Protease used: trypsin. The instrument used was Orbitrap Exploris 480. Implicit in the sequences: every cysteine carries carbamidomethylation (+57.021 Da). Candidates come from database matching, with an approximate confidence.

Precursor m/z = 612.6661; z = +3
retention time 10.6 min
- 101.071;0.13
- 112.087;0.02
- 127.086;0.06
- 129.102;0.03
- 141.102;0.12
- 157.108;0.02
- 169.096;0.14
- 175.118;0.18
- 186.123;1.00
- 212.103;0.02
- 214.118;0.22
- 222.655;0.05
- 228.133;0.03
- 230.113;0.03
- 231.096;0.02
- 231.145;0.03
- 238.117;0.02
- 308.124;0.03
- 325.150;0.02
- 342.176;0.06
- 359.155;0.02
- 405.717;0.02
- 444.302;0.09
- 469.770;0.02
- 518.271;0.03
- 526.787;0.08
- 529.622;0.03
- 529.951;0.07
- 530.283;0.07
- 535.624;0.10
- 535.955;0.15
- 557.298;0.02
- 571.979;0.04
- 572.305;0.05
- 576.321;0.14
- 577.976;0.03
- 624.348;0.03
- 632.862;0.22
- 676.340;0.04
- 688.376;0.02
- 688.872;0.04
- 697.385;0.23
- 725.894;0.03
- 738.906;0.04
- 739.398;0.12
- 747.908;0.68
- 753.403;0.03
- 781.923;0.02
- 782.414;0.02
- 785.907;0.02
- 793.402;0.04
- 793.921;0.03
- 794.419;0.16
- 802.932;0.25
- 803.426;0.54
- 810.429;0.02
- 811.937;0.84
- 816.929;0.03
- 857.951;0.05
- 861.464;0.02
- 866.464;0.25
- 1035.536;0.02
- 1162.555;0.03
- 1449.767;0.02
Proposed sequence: NVQTEIVNKHNDLRR
P(correct): 0.99
Mods: none
Elemental formula: C76H130N28O25
Calculated mass: 1834.9762 Da
Error: +0.2 ppm
Bonds covered: 11 of 14
Precursor neutral mass: 1834.976 Da
Order not shown by the fragments: H10-D12, L13-R14
Explained peaks: immonium Q at 101.071; immonium R-NH3 at 112.087; y1-H2O at 157.108; y1 at 175.118; a2 at 186.123; int QT-H2O at 212.103; b2 at 214.118; y3²⁺ at 222.655; int VQ at 228.133; int QT at 230.113; int TE at 231.096; b3-NH3 at 325.150; b3 at 342.176; int QTE at 359.155; y6²⁺ at 405.717; y3 at 444.302; y7²⁺ at 469.770; y8-NH3²⁺ at 518.271; y8²⁺ at 526.787; y9²⁺ at 576.321; y10-NH3²⁺ at 624.348; y10²⁺ at 632.862; y11-H2O²⁺ at 688.376; y11-NH3²⁺ at 688.872; y11²⁺ at 697.385; y12-H2O²⁺ at 738.906; y12-NH3²⁺ at 739.398; y12²⁺ at 747.908; y6-NH3 at 793.402; y13-H2O²⁺ at 802.932; y13-NH3²⁺ at 803.426; y6 at 810.429; y13²⁺ at 811.937; y14²⁺ at 861.464; y8-NH3 at 1035.536